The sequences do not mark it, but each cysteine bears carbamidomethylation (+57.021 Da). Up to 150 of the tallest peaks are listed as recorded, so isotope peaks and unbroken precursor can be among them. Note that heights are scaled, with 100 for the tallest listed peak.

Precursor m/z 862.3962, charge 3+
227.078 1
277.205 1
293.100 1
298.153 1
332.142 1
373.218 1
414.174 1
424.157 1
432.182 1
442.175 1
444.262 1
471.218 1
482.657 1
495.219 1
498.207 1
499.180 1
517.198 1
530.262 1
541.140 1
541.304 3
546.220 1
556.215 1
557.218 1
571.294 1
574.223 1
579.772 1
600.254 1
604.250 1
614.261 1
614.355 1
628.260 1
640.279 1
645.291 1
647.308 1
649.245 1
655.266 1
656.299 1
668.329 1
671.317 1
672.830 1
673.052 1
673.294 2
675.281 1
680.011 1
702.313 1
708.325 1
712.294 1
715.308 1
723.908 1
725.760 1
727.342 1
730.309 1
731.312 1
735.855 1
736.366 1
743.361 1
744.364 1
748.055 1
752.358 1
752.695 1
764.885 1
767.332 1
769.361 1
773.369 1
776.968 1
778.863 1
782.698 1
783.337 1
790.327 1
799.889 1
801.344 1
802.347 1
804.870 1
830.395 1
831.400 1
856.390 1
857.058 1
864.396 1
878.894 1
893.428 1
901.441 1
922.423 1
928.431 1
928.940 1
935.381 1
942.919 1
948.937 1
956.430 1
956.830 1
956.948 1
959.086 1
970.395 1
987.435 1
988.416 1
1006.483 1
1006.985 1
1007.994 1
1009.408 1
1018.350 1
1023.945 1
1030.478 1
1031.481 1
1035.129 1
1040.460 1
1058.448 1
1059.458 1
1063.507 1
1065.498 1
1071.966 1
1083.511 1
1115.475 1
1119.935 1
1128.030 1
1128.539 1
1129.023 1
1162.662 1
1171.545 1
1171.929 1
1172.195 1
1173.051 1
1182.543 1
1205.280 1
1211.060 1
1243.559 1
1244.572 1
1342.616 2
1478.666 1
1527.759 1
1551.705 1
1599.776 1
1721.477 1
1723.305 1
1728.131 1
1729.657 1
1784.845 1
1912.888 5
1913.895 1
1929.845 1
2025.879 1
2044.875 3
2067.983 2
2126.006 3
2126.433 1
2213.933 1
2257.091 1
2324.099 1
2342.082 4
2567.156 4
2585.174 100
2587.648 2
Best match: GWSEGGVGAGEAGKPSQEASSDPAPTR
Chance of being right: 60%
Fragment assignments: 2585.174 precursor | 1912.888 y20 | 2342.082 y25 | 2044.875 b22 | 2126.006 y23 | 541.304 y5 | 1342.616 y13 | 673.294 b7 | 1784.845 y18 | 801.344 b9 | 956.948 y20²⁺ | 1243.559 b14 | 1128.030 y24²⁺ | 864.396 y17²⁺ | 1171.545 y25²⁺ | 856.390 precursor-H2O³⁺ | 1128.539 y24²⁺ iso1 | 1006.985 y21²⁺ iso1 | 1913.895 y20 iso1 | 743.361 y7 | 901.441 y9 | 799.889 y16²⁺ | 1063.507 y23²⁺ | 517.198 b5 | 645.291 a7 | 574.223 b6 | 783.337 b9-H2O | 1058.448 b12 | 442.175 b4-H2O | 2324.099 y25-H2O | 928.431 y19²⁺ | 1030.478 y10 | 1929.845 b21 | 1006.483 y21²⁺ | 830.395 y8 | 1527.759 y15 | 373.218 y3 | 744.364 y7 iso1 | 556.215 b6-H2O | 802.347 b9 iso1 | 1115.475 b13 | 1031.481 y10 iso1 | 1244.572 b14 iso1 | 730.309 b8 | 769.361 b17-H2O²⁺ | 731.312 b8 iso1 | 444.262 y4 | 579.772 y11²⁺ | 735.855 y14²⁺ | 1059.458 b12 iso1 | 557.218 b6-H2O iso1 | 956.430 b21-H2O²⁺ | 727.342 y14-NH3²⁺ | 702.313 a8 | 712.294 b8-H2O

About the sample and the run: Species: Periconia digitata. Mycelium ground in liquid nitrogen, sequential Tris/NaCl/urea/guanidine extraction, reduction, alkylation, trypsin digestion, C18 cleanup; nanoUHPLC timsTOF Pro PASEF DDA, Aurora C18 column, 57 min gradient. Recorded for this sample: strain: Y3 (CNCM I-4278); material: mycelium. The protein sample was treated with trypsin for digestion. The mass spectrometer used for acquisition was timsTOF Pro.